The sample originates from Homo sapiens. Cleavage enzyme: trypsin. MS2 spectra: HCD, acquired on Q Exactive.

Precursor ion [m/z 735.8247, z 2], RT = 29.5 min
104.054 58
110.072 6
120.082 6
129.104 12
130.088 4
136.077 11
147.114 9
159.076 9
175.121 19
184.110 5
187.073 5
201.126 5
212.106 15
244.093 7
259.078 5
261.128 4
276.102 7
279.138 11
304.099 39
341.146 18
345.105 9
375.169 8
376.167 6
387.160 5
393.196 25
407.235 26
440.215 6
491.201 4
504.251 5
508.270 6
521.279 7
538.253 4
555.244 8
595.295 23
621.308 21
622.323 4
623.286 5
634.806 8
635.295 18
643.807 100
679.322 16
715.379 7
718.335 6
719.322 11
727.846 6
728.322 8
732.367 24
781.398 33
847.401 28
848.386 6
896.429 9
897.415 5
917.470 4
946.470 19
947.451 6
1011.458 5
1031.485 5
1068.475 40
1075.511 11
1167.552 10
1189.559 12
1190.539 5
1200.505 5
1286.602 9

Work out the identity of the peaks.
147.114 (y1 +K) | 407.235 (y3 +PY) | 521.279 (y4 +N) | 781.398 (y6 +PY) | 896.429 (y7 +D) | 1011.458 (y8 +D) | 1068.475 (y9 +G) | 1167.552 (y10 +V) | 304.099 (b3 +DGM) | 129.104 (y1-H2O) | 130.088 (y1-NH3) | 504.251 (y4-NH3) | 276.102 (a3) | 375.169 (internal PYN) | 635.295 (internal PYNPY) | 104.054 (M immonium) | 136.077 (Y immonium)

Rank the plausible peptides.
DGMVGDDPYNPYK
Chance of being right: 0.99

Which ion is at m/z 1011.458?
The identity of the m/z 1011.458 peak is y8: the last 8 residues (DDPYNPYK), charge 1+.

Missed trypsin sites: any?
There are none.

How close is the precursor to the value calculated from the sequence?
+14.6 ppm, based on a calculated m/z of 735.8139.

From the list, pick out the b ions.
b3.